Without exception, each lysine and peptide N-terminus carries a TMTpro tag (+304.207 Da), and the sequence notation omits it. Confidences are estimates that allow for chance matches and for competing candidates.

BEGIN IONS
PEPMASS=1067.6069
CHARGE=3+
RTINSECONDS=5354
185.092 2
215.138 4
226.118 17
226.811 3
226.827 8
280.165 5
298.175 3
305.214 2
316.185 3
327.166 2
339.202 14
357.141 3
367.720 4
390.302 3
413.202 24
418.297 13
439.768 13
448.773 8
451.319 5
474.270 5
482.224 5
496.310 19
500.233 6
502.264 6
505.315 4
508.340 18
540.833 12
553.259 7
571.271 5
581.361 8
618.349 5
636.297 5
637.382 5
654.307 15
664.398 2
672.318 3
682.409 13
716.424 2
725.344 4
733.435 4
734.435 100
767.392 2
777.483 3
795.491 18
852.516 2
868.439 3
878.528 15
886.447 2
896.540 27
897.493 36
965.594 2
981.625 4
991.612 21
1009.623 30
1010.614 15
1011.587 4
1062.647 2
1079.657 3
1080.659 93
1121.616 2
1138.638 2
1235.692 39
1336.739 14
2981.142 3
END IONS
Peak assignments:
451.319: y1
508.340: y2
637.382: y3
734.435: y4
367.720: y4^2+
897.493: y5
1138.638: y7
1235.692: y8
618.349: y8^2+
1336.739: y9
418.297: b1
581.361: b2
682.409: b3
795.491: b4
896.540: b5
1009.623: b6
1080.659: b7
716.424: y4-H2O
1121.616: y7-NH3
664.398: b3-H2O
777.483: b4-H2O
878.528: b5-H2O
991.612: b6-H2O
1062.647: b7-H2O
390.302: a1
981.625: a6
185.092: int PS
215.138: int TL
226.118: int PQ
280.165: int PSL-H2O
298.175: int PSL
316.185: int TLT
327.166: int TPQ
339.202: int PQI
413.202: int PSLD
500.233: int PSLDS
502.264: int PQIY
571.271: int PSLDSA
305.214: intact tag
Ranking: {"IYTLTLAPSLDSATITPQIYPEGK": "80%", "IYTLTLAPSLDSATITPQLYPEGK": "20%"}
These differ only by I and L, which have the same mass.
Precursor neutral mass: 3199.799 Da

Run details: The peptides come from proteins digested with trypsin. The spectra were recorded on Orbitrap Fusion Lumos.